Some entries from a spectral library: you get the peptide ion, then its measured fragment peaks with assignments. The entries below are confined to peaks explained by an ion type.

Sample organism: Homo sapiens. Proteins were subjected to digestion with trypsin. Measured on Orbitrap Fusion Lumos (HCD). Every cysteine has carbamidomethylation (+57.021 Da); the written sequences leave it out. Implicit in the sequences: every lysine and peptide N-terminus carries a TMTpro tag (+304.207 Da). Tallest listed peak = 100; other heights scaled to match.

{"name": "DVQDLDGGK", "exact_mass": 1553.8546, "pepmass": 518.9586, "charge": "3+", "peaks": [[145.06, 2, "internal-DG-CO"], [173.06, 2, "internal-DG"], [201.12, 17, "internal-DL-CO"], [226.16, 3, "y1^2"], [228.13, 1, "internal-VQ"], [229.12, 8, "internal-DL"], [244.09, 6, "internal-QD"], [246.16, 1, "y2-NH3^2"], [254.67, 4, "y2^2"], [283.19, 1, "y3^2"], [305.21, 7, "cleaved tag"], [343.16, 2, "internal-VQD"], [344.15, 3, "internal-DLD"], [420.24, 57, "b1"], [451.32, 22, "y1"], [491.32, 7, "a2"], [508.34, 23, "y2"], [565.36, 56, "y3"], [619.37, 3, "a3"], [647.37, 23, "b3"], [662.38, 12, "y4-H2O"], [680.39, 47, "y4"], [745.37, 10, "b4-NH3"], [762.39, 100, "b4"], [775.46, 2, "y5-H2O"], [793.47, 3, "y5"], [875.48, 3, "b5"], [890.49, 2, "y6-H2O"], [908.50, 2, "y6"], [990.51, 2, "b6"]]}
Confidence: 0.99